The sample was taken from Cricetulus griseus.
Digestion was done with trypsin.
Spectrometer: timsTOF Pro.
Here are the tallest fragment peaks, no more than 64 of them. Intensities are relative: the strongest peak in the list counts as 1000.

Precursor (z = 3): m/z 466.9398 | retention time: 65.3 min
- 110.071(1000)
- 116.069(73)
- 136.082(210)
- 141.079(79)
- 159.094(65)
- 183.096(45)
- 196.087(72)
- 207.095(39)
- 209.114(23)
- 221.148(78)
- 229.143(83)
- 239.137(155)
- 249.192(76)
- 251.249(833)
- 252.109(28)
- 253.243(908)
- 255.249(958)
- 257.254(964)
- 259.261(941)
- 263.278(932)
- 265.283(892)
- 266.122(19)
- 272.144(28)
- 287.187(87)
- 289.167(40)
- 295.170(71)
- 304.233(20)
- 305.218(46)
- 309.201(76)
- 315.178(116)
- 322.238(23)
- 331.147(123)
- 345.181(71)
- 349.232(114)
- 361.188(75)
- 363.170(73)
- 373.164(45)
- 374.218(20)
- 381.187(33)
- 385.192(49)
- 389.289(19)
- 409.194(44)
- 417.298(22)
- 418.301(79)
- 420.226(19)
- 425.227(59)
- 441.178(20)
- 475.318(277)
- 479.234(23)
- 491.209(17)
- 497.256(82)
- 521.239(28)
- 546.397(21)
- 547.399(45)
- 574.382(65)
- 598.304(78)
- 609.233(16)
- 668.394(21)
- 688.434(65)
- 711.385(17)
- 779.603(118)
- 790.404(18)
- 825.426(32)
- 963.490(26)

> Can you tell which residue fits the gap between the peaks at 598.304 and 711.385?
It works out to 113.081, which fits leucine or isoleucine (L/I) (residue mass 113.084).

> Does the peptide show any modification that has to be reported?
Yes. On the peptide: a TMTpro tag on the N-terminus.

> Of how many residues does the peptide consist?
The peptide is 10 residues long.

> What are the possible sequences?
(+304.21)-IGVNLTAHNR
Reliability: almost certain

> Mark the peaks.
imm(H) (110.071), b2 (475.318), y4 (497.256), b1 (418.301), y5 (598.304), b3 (574.382), b4 (688.434), y3-NH3 (409.194), y2 (289.167), y7 (825.426), a3 (546.397), y6 (711.385)

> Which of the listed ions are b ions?
b1, b2, b3 and b4.

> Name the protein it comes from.
Pyrroline-5-carboxylate reductase (H671_7g18352, A0A061I186), residues 140 to 149 (shared; other genes: 1).

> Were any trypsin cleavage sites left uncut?
It has none.

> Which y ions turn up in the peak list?
y2, y4, y5, y6 and y7.